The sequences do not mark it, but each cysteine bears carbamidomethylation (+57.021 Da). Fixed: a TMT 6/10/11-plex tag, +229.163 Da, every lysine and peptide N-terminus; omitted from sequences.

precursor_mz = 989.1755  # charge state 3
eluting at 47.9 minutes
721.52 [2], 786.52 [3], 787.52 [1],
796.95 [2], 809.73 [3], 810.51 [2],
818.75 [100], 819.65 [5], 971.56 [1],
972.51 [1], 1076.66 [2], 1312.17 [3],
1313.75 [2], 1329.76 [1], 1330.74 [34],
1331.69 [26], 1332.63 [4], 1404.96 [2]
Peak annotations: 786.52 (y5), 787.52 (y5 13C), 809.73 (y13-H2O^2), 818.75 (y13^2), 1330.74 (b10), 1331.69 (b10 13C)
Rank 1: NPNQSSQVMDPPTARPTEPESPK (60%)
Observed mass: 2964.505 Da

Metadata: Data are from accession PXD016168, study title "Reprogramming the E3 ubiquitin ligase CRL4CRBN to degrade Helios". Species: Homo sapiens. Experimental condition: run type: fraction series; strain: Jurkat; material: cells; health: T-cell acute lymphoblastic leukemia cell line; time: 4 hours; tmt channels: vehicle (DMSO) x3, ALV1 1 µM, ALV2 1 µM; fraction: 15. The proteins had been digested by trypsin. The spectra come from Orbitrap Fusion Lumos, and fragmentation was by CID. The fragment scans are low resolution (about ±0.5 m/z).